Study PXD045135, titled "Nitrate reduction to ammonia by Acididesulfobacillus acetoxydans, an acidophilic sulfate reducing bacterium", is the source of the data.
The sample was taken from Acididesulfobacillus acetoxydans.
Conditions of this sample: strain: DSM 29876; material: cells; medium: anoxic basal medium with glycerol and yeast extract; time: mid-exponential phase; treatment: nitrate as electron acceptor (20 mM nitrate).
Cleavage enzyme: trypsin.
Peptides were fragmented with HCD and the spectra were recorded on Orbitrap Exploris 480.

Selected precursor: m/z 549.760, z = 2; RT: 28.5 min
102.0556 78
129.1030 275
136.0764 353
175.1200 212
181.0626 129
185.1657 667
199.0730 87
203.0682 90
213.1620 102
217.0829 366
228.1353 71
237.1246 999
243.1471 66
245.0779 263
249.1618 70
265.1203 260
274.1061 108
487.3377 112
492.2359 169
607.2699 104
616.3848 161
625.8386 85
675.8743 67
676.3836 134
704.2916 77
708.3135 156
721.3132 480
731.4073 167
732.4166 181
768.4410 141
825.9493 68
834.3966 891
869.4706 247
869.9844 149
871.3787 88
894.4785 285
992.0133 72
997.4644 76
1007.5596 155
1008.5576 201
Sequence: TYLNDWMR
How sure: 99%
Mods: none; Monoisotopic mass: 1097.4964 Da; Intensity explained: 44%; Protein match: ABC transporter (DEACI_1011, A0A8S0W245); Residues: 83-90; Taxon: Acididesulfobacillus acetoxydans; Observed mass: 1097.505 Da; Order not shown by the fragments: N4-D5, W6-M7
Assignments:
102.0556 78 unassigned
129.1030 275 unassigned
136.0764 353 Imm-Y
175.1200 212 y(1)
181.0626 129 unassigned
185.1657 667 unassigned
199.0730 87 unassigned
203.0682 90 unassigned
213.1620 102 unassigned
217.0829 366 unassigned
228.1353 71 int LN
237.1246 999 a(2)
243.1471 66 unassigned
245.0779 263 unassigned
249.1618 70 unassigned
265.1203 260 b(2)
274.1061 108 unassigned
487.3377 112 unassigned
492.2359 169 y(3)
607.2699 104 b(5)
616.3848 161 unassigned
625.8386 85 unassigned
675.8743 67 unassigned
676.3836 134 unassigned
704.2916 77 y(5)-17
708.3135 156 unassigned
721.3132 480 y(5)
731.4073 167 unassigned
732.4166 181 unassigned
768.4410 141 unassigned
825.9493 68 unassigned
834.3966 891 y(6)
869.4706 247 unassigned
869.9844 149 unassigned
871.3787 88 unassigned
894.4785 285 unassigned
992.0133 72 unassigned
997.4644 76 y(7)
1007.5596 155 unassigned
1008.5576 201 unassigned
Looks chimeric with: VIDESDALTNKLYDEIRAK (4+), giving b(2) at 213.1620; y(4) at 487.3377; y(5) at 616.3848; y(6) at 731.4073; y(7) at 894.4785; y(8) at 1007.5596